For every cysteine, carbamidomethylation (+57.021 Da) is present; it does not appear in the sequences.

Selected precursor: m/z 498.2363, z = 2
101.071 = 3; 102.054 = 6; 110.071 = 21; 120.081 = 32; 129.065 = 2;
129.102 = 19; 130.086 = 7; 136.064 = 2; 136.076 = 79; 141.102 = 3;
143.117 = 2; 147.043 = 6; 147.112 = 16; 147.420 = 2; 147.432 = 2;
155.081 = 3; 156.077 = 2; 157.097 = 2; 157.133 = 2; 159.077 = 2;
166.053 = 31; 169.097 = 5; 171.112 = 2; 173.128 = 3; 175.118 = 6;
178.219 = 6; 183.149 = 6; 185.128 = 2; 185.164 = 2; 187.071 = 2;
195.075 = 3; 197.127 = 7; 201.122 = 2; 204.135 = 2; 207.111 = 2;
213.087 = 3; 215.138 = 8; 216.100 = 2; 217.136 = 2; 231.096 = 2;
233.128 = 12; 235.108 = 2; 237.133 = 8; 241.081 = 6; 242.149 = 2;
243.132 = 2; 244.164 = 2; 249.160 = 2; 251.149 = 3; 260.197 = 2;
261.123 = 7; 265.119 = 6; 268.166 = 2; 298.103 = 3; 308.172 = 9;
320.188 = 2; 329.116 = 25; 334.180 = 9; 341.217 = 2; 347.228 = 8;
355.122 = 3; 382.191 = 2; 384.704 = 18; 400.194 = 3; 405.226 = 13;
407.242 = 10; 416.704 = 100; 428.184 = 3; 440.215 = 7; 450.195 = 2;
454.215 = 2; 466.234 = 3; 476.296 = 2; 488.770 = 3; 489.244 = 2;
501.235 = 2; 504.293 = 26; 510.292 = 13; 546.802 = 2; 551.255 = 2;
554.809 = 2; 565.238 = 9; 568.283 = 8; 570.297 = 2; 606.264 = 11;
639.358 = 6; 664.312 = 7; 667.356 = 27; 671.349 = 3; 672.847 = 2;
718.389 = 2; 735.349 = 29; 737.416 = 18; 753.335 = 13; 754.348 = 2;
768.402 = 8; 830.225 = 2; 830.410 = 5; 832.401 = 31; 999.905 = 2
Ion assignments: 166.05 y1 +M(+15.99), 329.12 y2 +Y, 428.18 y3 +V, 565.24 y4 +H, 664.31 y5 +V, 735.35 y6 +A, 832.40 y7 +P, 416.70 y7^2+, 261.12 b2 +YP, 568.28 b5 +AVH, 667.36 b6 +V, 334.18 b6^2+, 830.41 b7 +Y, 102.05 y1-CH4SO, 265.12 y2-CH4SO, 671.35 y6-CH4SO, 768.40 y7-CH4SO, 384.70 y7-CH4SO^2+, 233.13 a2, 639.36 a6, 466.23 prec-CH4SO^2+, 141.10 internal PA-CO, 143.12 internal AV-CO, 169.10 internal PA, 171.11 internal AV, 237.13 internal VH, 268.17 internal PAV, 308.17 internal AVH, 400.19 internal HVY, 405.23 internal PAVH, 407.24 internal AVHV, 504.29 internal PAVHV, 110.07 imm(H), 136.08 imm(Y)
Hits: {"YPAVHVYM(+15.99)": "99%"}
Precursor mass error: -0.2 ppm; Bond coverage: 7 of 7; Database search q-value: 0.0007; Specificity: one end was not made by the enzyme; Stretches of unproven order: none

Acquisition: The fragmentation method was HCD, and the measurements were made on Orbitrap Fusion ETD. The sample consists of synthetic peptides.